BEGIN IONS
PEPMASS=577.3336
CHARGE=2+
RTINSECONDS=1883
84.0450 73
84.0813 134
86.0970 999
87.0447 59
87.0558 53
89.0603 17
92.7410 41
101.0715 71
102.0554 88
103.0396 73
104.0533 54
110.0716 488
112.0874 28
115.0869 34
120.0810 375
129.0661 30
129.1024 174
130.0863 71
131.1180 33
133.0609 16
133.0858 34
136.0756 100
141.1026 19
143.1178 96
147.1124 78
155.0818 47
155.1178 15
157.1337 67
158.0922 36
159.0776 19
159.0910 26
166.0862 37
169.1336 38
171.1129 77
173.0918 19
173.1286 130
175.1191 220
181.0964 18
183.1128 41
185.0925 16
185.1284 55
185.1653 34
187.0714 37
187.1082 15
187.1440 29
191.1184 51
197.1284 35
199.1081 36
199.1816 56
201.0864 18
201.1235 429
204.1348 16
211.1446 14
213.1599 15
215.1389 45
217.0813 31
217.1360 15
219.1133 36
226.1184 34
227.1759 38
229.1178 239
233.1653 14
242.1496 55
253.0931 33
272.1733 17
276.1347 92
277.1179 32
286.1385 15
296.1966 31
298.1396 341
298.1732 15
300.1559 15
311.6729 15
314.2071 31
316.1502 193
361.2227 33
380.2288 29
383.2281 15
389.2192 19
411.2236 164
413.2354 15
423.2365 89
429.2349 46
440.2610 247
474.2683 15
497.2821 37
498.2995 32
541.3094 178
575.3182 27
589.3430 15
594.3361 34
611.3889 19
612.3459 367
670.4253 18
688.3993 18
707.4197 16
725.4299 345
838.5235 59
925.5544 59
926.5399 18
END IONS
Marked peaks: 175.1191 y1 +R | 440.2610 y4 +PPA | 541.3094 y5 +T | 612.3459 y6 +A | 725.4299 y7 +I | 925.5544 y9 +SI | 229.1178 b2 +DL | 316.1502 b3 +S | 429.2349 b4 +I | 158.0922 y1-17 | 423.2365 y4-17 | 594.3361 y6-18 | 707.4197 y7-18 | 298.1396 b3-18 | 411.2236 b4-18 | 201.1235 a2 | 155.0818 internal AT-18 | 157.1337 internal IA-28 | 171.1129 internal TP-28 | 173.0918 internal AT | 181.0964 internal TP-18 | 185.1284 internal IA | 199.1081 internal TP | 199.1816 internal II-28 | 227.1759 internal II | 296.1966 internal LSI-18 | 314.2071 internal LSI | 383.2281 internal IATP | 86.0970 imm L/I | 112.0874 imm R-17
Possible sequences:
#1 DLSIIATPPAR | very strong, 99%
PTMs: none | Calculated mass: 1152.6503 Da | Backbone bonds with an ion: 7 of 10 | Measured neutral mass: 1152.653 Da | Order not fixed by the main ion series: D1-L2, P8-A10

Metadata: The biological source of the sample is Salmonella enterica subsp. enterica serovar Cerro. Recorded for this sample: strain: Cerro 87; material: cell lysate pull-down; medium: LB; treatment: PT-modified DNA probe B12 pull-down. Digestion was done with trypsin. Analysis was carried out on Q Exactive.